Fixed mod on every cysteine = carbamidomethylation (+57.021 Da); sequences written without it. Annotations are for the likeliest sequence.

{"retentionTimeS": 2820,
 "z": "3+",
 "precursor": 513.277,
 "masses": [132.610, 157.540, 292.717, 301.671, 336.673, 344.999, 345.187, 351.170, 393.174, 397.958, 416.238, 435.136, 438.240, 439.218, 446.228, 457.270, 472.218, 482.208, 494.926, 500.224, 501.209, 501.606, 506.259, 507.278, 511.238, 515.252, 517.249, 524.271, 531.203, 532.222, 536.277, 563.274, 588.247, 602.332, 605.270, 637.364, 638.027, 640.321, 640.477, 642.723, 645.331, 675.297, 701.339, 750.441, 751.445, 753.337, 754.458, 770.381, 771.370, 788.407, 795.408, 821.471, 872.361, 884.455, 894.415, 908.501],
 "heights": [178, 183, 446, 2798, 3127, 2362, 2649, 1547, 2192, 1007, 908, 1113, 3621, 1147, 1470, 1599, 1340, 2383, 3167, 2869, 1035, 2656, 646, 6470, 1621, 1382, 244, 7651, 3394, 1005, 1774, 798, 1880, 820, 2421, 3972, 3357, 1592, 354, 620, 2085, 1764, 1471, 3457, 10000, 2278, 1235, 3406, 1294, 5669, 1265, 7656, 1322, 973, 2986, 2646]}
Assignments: {"y7": 821.47, "y4": 524.27, "prec-H2O³⁺": 507.28, "b7": 788.41, "y5": 637.36, "y6": 750.44, "b7-H2O": 770.38, "b4-NH3": 500.22, "y8": 908.50, "LLET internal": 457.27, "b7-NH3": 771.37, "b8-NH3": 884.46, "y4-H2O": 506.26, "b4": 517.25}
Proposed sequence: QKMEISALLETFK
Confidence: probable
Modifications: none
Explained intensity: 38%
Cleavages seen: 6 of 12
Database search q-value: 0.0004
Protein match: Acetolactate synthase small subunit (SAMN05444388_110125, A0A1M5ST35)
Taxon: Flavobacterium johnsoniae
Residues whose order the peaks leave open: Q1-E4, E10-K13

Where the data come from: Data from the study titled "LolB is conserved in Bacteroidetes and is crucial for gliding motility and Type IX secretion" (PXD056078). Sample from Flavobacterium johnsoniae. The enzyme used for digestion was trypsin. For these measurements the instrument was timsTOF Pro.